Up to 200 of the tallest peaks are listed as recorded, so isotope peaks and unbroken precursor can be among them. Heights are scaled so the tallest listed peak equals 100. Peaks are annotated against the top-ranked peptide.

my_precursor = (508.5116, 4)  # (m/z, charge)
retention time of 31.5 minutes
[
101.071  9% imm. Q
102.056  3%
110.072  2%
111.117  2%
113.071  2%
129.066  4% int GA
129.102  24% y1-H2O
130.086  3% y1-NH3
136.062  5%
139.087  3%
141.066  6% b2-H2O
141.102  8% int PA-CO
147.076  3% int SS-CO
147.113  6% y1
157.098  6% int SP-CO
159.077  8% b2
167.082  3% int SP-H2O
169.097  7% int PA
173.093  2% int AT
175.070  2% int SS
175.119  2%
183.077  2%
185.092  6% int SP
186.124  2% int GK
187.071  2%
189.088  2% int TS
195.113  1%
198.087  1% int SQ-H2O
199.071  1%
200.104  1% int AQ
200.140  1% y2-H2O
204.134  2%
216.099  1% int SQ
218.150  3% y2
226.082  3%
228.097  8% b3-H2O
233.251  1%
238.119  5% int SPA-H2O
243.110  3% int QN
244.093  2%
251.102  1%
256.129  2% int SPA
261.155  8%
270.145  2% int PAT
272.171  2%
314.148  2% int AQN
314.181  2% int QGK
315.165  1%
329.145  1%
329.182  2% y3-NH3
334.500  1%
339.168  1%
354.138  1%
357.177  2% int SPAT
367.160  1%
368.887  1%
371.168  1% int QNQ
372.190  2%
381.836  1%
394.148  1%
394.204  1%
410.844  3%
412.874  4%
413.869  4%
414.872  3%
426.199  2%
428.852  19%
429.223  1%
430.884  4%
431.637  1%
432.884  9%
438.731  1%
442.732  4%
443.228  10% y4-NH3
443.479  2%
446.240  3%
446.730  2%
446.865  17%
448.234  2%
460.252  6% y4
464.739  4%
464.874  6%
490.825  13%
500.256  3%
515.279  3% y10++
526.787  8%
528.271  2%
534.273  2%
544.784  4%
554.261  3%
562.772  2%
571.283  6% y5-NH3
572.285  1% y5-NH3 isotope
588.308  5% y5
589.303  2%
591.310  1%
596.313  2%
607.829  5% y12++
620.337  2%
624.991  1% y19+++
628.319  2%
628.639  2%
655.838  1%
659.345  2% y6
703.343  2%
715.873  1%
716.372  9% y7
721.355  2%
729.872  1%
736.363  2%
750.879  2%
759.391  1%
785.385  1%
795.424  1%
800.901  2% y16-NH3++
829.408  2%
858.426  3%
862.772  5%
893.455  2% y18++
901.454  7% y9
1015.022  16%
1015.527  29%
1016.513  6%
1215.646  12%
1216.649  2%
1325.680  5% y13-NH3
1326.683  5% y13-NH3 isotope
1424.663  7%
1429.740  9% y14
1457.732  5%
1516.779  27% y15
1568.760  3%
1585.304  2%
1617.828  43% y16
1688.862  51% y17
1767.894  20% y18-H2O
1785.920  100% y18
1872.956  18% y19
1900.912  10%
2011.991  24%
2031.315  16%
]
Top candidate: ASSPATSSQGKKGQGAQNQAK
Confidence in the match: secure, 99%
Lower-ranked matches: none in contention
Precursor error: +1.6 ppm | Explained intensity: 58% | Backbone bonds with an ion: 15 of 20 | From protein: Ribosome-binding protein 1 (Rrbp1, Q99PL5) | Position in protein: 189-209 | Order not shown by the fragments: A1-S2, S8-Q9, G10-K11, G13-Q14, N18-Q19

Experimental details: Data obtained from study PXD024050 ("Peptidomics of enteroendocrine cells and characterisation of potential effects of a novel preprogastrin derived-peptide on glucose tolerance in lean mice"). Biological source: Mus musculus. Was there a digestion step? No, the peptides were measured without protease treatment. The mass spectrometer used for acquisition was Q Exactive.